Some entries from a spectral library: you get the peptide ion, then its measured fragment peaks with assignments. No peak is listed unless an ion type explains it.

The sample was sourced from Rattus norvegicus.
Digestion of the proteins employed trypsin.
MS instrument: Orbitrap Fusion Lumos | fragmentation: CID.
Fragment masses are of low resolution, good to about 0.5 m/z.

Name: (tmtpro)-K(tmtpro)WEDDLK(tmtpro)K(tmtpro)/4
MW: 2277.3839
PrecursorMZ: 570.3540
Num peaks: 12
451.33 28 y1
452.32 7 y1 13C
498.99 99 y3++
556.49 70 y4++
584.29 36 b4++
614.05 22 y5++
641.97 100 b5++
678.46 16 y6++
771.62 34 y7++
978.70 35 y3-H2O
979.65 47 y3-NH3
980.68 30 y3-NH3 13C
How sure: 99%

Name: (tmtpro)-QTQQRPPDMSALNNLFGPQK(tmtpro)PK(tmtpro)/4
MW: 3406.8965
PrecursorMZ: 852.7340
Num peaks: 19
451.37 16 y1
490.80 9 y3++
548.37 77 y2
549.34 21 y2 13C
603.60 30 y5++
628.53 60 b8++
632.15 36 y6++
819.14 10 y9++
829.70 14 b12++
886.62 14 b13++
943.71 41 b14++
954.58 100 b20+++
992.80 13 y21+++
1000.26 33 b15++
1073.81 37 b16++
1077.45 44 y14++
1102.40 37 b17++
1231.99 9 y17++
1262.84 10 y6
How sure: 99%

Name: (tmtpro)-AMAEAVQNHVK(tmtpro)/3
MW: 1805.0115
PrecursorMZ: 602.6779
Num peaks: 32
344.30 13 y3++
376.26 4 b1
389.77 8 b5++
401.36 9 y4++
439.35 5 b6++
451.31 100 y1
452.35 11 y1 13C
465.27 6 y5++
514.96 7 y6++
550.43 82 y2
551.38 12 y2 13C
578.37 6 b3
597.03 53 prec-H2O+++
614.97 31 y8++
628.95 73 b9++
678.54 61 b10++
687.45 24 y3
688.42 6 y3 13C
707.39 28 b4
708.44 6 b4 13C
716.03 6 y10++
778.45 30 b5
779.41 8 b5 13C
801.48 14 y4
802.52 5 y4 13C
877.48 27 b6
878.47 9 b6 13C
912.53 5 y5-NH3
1005.53 13 b7
1006.54 5 b7 13C
1119.56 14 b8
1120.58 6 b8 13C
How sure: 99%

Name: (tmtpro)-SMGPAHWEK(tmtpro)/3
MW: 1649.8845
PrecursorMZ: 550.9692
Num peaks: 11
443.31 89 b6++
451.32 49 y1
536.38 53 b7++ or y6++
544.95 26 prec-H2O+++
580.37 68 y2
581.39 10 y2 13C
600.90 33 b8++
748.44 100 b5
766.40 72 y3
767.43 18 y3 13C
885.49 10 b6
How sure: 98%